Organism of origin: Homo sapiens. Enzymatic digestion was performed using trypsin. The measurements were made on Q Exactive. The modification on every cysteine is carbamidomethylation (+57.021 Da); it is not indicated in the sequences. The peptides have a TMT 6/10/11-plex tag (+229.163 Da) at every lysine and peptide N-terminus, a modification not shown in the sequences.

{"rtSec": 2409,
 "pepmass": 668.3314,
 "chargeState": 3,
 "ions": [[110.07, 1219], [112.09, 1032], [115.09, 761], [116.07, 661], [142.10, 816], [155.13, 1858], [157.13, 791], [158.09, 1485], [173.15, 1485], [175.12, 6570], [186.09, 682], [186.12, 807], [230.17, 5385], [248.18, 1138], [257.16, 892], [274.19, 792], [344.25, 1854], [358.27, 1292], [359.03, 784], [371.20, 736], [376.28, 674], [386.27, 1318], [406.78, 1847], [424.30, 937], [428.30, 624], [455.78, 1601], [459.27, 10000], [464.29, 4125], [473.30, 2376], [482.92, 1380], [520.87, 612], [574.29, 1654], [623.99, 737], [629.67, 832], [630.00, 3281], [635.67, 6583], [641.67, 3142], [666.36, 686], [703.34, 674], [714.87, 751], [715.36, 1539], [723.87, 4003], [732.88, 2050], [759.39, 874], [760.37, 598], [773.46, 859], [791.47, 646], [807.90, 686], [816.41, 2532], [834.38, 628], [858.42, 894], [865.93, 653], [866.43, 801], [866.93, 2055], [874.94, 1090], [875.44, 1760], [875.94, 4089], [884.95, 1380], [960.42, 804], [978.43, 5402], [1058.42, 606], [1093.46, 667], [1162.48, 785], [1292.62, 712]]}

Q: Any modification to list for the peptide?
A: Yes. What should be reported: phosphorylation on S3.

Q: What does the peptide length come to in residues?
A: 13 residues long.

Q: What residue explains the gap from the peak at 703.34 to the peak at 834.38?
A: They sit 131.04 apart, and that matches methionine (M) (residue mass 131.04).

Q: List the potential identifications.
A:
#1 RKS(ph)DGSMEDANVR 0.99

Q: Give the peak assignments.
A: imm. R-NH3 at 112.09, y1-NH3 at 158.09, y1 at 175.12, internal AN at 186.09, whole tag at 230.17, y2-NH3 at 257.16, y2 at 274.19, y3-NH3 at 371.20, b1 at 386.27, b3-H3PO4^2+ at 406.78, y4 at 459.27, b4-H3PO4^2+ at 464.29, y5 at 574.29, p-H3PO4^3+ at 635.67, b8-H3PO4^2+ at 666.36, y6 at 703.34, b9-H3PO4^2+ at 723.87, b10-H3PO4^2+ at 759.39, y12-H3PO4^2+ at 760.37, b11-H3PO4^2+ at 816.41, y7 at 834.38, y9-H2O at 960.42, y9 at 978.43, y10 at 1093.46, y11-H3PO4 at 1162.48